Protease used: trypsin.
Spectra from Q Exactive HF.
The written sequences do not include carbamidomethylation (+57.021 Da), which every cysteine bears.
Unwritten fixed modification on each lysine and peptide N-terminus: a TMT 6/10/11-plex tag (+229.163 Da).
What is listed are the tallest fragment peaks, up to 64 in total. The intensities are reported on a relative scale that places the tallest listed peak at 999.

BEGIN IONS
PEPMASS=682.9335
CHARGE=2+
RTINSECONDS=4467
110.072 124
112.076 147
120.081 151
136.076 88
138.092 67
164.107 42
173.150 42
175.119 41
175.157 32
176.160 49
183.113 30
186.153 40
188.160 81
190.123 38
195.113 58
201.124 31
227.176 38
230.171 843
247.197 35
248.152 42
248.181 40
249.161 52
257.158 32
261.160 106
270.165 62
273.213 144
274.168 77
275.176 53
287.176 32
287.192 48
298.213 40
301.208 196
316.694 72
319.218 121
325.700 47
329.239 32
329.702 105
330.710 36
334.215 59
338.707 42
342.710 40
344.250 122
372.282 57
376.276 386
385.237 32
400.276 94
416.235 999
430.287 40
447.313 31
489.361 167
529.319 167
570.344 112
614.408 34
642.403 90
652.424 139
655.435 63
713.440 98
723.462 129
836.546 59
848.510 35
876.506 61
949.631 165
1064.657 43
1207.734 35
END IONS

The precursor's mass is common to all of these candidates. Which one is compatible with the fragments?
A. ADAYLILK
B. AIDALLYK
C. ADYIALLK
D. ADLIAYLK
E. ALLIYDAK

D - ADLIAYLK.

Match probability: 99%
Fragment assignments: y1 +K 376.276, y2 +L 489.361, y3 +Y 652.424, y4 +A 723.462, y5 +I 836.546, y6 +L 949.631, y7 +D 1064.657, b1 +A 301.208, b2 +D 416.235, b3 +L 529.319, b4 +I 642.403, b5 +A 713.440, b6 +Y 876.506, a1 273.213, a4 614.408, a6 848.510, int. LI 227.176, int. LIA 298.213, imm. Y 136.076, cleaved tag 230.171